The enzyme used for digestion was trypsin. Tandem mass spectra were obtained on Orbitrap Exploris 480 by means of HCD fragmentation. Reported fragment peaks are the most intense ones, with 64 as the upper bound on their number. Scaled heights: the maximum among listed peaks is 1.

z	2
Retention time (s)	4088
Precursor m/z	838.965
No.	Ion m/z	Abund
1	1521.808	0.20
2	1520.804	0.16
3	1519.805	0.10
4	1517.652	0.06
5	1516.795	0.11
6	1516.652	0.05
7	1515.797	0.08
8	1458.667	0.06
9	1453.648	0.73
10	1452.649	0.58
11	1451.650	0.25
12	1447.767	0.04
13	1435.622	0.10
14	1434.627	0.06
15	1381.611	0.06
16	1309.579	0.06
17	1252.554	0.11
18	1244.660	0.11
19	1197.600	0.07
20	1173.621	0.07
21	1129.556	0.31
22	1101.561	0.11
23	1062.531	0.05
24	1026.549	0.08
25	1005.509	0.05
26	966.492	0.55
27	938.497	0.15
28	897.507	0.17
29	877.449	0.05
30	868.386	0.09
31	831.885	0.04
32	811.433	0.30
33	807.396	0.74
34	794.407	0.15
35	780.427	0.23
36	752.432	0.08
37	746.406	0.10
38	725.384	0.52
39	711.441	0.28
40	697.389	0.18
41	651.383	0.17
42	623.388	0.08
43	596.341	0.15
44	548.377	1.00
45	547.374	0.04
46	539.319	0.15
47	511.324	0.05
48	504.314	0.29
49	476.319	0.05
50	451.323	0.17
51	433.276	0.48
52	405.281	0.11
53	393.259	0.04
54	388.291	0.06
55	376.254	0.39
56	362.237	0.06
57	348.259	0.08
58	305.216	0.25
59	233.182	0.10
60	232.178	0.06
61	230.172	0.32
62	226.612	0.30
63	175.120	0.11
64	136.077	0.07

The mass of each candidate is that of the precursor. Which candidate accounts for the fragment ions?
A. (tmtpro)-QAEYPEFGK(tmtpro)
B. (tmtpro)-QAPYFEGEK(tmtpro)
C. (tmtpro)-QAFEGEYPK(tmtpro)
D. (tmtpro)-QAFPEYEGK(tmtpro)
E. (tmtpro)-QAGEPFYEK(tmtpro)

Best fit: C
In terms of matched b and y ions, the counts are 5 for A, 5 for B, 13 for C, 7 for D and 5 for E.

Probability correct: 99%
Peaks accounted for:
ion	m/z
y1 +K(tmtpro)	451.323
y2 +P	548.377
y3 +Y	711.441
y5 +GE	897.507
y6 +E	1026.549
y7 +F	1173.621
y8 +A	1244.660
b1 +(tmtpro)-Q	433.276
b2 +A	504.314
b3 +F	651.383
b4 +E	780.427
b6 +GE	966.492
b7 +Y	1129.556
a1	405.281
a2	476.319
a3	623.388
a4	752.432
a6	938.497
a7	1101.561
imm(Y)	136.077
tag ion	305.216
Probably mixed in: (tmtpro)-GPSAEMQGYM(ox)MR (2+, m/z 839.39): y1 175.120, b5 746.406, b6 877.449, b7 1005.509, b8 1062.531